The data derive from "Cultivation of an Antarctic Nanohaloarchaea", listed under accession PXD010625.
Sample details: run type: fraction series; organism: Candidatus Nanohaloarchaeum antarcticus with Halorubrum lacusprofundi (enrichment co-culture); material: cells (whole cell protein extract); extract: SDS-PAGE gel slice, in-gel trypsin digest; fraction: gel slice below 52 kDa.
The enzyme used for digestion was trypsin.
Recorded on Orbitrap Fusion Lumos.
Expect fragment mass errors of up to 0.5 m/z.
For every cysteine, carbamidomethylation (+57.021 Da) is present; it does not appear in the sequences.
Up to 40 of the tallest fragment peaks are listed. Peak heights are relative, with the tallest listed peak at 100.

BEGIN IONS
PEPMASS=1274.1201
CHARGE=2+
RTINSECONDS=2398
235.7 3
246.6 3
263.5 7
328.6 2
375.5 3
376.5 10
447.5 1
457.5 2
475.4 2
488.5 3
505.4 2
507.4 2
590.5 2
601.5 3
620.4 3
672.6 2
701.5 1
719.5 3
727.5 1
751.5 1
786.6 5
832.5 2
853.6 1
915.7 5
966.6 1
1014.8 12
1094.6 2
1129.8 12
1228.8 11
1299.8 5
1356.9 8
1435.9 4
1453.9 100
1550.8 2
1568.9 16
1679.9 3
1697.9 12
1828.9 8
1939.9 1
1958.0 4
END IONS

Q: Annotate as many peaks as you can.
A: 375.5 [y3]; 488.5 [y4]; 601.5 [y5]; 672.6 [y6]; 786.6 [y7]; 915.7 [y8]; 1014.8 [y9]; 1129.8 [y10]; 1228.8 [y11]; 1299.8 [y12]; 1356.9 [y13]; 1453.9 [y14]; 1568.9 [y15]; 1697.9 [y16]; 1828.9 [y17]; 1958.0 [y18]; 376.5 [b3]; 475.4 [b4]; 590.5 [b5]; 719.5 [b6]; 1094.6 [b9]; 1435.9 [y14-H2O]; 1550.8 [y15-H2O]; 1679.9 [y16-H2O]; 457.5 [b4-H2O]; 701.5 [b6-H2O]; 832.5 [b7-H2O]

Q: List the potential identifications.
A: YVLVDEMEDPGAVDVENALIEAR
Confidence: confident
Could also be: n/a

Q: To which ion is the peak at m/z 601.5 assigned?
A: The identity of the m/z 601.5 peak is y5: the last 5 residues (LIEAR), charge 1+.

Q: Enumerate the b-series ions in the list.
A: b3, b4, b5, b6 and b9.

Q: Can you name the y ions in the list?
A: y3, y4, y5, y6, y7, y8, y9, y10, y11, y12, y13, y14, y15, y16, y17 and y18.

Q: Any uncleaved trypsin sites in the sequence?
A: Zero.